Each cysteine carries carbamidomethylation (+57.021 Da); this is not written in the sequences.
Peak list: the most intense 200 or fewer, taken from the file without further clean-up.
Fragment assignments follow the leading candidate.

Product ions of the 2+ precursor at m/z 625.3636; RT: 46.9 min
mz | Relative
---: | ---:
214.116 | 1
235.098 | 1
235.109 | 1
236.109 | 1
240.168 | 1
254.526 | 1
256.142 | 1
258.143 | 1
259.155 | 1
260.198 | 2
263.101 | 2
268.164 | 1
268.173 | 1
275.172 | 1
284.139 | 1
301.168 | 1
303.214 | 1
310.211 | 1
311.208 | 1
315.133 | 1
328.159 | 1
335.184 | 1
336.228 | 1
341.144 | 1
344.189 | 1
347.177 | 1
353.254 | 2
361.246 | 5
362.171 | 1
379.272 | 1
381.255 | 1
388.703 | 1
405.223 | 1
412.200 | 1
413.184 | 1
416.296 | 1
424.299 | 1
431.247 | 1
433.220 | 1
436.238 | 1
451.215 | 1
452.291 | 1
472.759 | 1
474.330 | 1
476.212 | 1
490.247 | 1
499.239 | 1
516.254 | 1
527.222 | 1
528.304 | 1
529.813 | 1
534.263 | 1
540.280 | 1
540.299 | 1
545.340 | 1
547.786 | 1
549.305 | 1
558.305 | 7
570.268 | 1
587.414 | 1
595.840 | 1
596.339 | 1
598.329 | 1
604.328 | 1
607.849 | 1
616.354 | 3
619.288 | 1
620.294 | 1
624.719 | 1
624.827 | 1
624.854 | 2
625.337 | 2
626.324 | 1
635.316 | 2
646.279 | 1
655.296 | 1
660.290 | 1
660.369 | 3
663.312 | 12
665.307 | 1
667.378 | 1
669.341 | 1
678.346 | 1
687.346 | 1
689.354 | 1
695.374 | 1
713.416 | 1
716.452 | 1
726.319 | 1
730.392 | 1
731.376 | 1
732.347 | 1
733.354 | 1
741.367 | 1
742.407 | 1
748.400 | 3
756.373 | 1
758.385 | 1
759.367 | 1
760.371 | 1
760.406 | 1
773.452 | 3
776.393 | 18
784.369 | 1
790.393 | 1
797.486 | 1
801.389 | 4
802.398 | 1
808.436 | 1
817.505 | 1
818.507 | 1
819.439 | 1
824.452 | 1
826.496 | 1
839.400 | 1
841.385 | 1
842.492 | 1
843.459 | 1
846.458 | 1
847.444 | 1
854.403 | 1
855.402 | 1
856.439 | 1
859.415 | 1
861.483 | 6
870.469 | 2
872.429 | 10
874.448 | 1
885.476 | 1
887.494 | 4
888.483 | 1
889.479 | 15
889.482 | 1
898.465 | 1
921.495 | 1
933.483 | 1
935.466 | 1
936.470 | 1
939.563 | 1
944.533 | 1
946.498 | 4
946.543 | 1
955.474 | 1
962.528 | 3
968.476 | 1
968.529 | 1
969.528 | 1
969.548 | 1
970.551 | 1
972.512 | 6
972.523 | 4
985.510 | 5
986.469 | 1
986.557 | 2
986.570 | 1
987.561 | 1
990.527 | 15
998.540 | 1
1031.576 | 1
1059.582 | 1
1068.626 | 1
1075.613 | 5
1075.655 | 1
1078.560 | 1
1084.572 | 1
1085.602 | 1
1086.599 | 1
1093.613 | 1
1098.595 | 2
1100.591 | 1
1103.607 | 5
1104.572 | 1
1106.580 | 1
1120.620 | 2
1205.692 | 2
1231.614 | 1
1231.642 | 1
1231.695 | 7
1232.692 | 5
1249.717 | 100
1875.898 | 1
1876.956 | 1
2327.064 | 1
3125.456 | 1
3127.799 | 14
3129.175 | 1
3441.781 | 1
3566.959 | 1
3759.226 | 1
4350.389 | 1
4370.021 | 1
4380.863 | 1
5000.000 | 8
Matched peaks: 260.198 y2, 361.246 y3, 474.330 y4, 587.414 y5, 716.452 y6, 817.505 y7, 946.543 y8, 1093.613 y9, 433.220 b3, 534.263 b4, 663.312 b5, 776.393 b6, 388.703 b6^2+, 889.479 b7, 990.527 b8, 1103.607 b9, 1075.613 y9-H2O, 516.254 b4-H2O, 646.279 b5-NH3, 758.385 b6-H2O, 759.367 b6-NH3, 436.238 b7-H2O^2+, 972.512 b8-H2O, 1085.602 b9-H2O, 405.223 a3, 635.316 a5, 748.400 a6, 861.483 a7, 962.528 a8, 616.354 precursor-H2O^2+, 1249.717 precursor, 760.371 b6-NH3 13C, 818.507 y7 13C, 1086.599 b9-H2O 13C
Best candidate: RFETELITLK 99%
Modifications: none | Elemental formula: C57H96N14O17 | Precursor error: +3.9 ppm | Explained intensity: 56% | Cleavages seen: 9 of 9 | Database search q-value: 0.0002 | Residues whose order the peaks leave open: none

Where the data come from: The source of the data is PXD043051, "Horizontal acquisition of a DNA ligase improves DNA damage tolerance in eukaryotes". Organism(s): Adineta vaga. The sample: material: whole animal soluble protein extract. Proteolytic enzyme: trypsin. The data come from timsTOF Pro.